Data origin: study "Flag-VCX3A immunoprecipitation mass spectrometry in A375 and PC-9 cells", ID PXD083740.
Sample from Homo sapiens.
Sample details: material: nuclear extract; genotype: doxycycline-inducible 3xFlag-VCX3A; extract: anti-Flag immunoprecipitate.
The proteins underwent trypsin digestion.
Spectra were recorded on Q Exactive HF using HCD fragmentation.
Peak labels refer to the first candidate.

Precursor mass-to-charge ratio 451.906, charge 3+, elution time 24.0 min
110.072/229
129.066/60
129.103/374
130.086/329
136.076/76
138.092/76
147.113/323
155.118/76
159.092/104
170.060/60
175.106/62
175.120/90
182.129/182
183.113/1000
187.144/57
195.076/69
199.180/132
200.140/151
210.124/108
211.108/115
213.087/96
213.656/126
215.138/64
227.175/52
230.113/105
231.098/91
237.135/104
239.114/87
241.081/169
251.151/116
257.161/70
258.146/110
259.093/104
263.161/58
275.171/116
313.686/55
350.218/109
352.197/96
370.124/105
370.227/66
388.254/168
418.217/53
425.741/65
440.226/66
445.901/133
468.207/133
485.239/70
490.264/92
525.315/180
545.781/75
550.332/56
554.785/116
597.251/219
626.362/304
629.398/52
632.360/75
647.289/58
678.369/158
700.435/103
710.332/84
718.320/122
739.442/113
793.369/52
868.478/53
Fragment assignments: y1 147.113 | y2 275.171 | y2++ 138.092 | y3 388.254 | y4 525.315 | y4++ 263.161 | y5 626.362 | y5++ 313.686 | y6 739.442 | y6++ 370.227 | y1-H2O 129.103 | y1-NH3 130.086 | y2-H2O 257.161 | y2-NH3 258.146 | y7-H2O++ 425.741 | y8-H2O++ 490.264 | y9-H2O++ 554.785 | b2-H2O 210.124 | b2-NH3 211.108 | b4-H2O 468.207 | b5-H2O 597.251 | b6-H2O 710.332 | a2 200.140 | prec-H2O+++ 445.901 | LT-CO internal 187.144 | LT internal 215.138 | EE-CO internal 231.098 | TH internal 239.114 | EE-H2O internal 241.081 | HL internal 251.151 | EE internal 259.093 | LTH internal 352.197 | immonium H 110.072
Candidate peptides:
  QVEEELTHLQK | confident
Modifications: none
Formula: C58H96N16O21
Intensity explained: 56%
Cleavages seen: 6 of 10
Measured neutral mass: 1352.696 Da